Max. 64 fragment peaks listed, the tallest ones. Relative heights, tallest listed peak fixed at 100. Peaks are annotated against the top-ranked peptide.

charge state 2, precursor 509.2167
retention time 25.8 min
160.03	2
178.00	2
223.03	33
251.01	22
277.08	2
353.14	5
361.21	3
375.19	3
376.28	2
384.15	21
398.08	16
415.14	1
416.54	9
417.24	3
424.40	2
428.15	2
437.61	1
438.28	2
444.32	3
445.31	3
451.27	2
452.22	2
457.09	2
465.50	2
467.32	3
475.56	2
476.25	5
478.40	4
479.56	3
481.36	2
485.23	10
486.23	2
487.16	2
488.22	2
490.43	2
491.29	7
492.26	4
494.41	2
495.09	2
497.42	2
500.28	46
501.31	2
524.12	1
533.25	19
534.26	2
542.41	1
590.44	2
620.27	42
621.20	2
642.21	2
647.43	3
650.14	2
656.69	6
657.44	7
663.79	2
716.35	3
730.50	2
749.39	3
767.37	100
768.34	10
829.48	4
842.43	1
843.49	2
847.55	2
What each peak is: 361.21 y3, 476.25 y4, 533.25 y5, 620.27 y6, 767.37 y7, 384.15 y7(2+), 251.01 b2, 398.08 b3, 485.23 b4, 749.39 y7-H2O, 467.32 b4-H2O, 223.03 a2, 500.28 prec-H2O(2+), 486.23 b4+i, 534.26 y5+i, 621.20 y6+i, 768.34 y7+i
Rank 1: SYFSGDADR, 99%
Calculated monoisotopic mass: 1016.4199 Da
Share of listed intensity explained: 73%
Measured neutral mass: 1016.419 Da
Specificity: one end was not made by the enzyme
Stretches of unproven order: S1-Y2, A7-R9

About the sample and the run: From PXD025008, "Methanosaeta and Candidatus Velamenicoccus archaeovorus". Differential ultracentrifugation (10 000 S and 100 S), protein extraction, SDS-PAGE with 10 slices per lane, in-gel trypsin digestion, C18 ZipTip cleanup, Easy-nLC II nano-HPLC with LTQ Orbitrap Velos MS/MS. Enzyme used for proteolysis: trypsin. Instrument = LTQ Orbitrap Velos; fragmentation = CID. Fragment masses are of low resolution, good to about 0.5 m/z.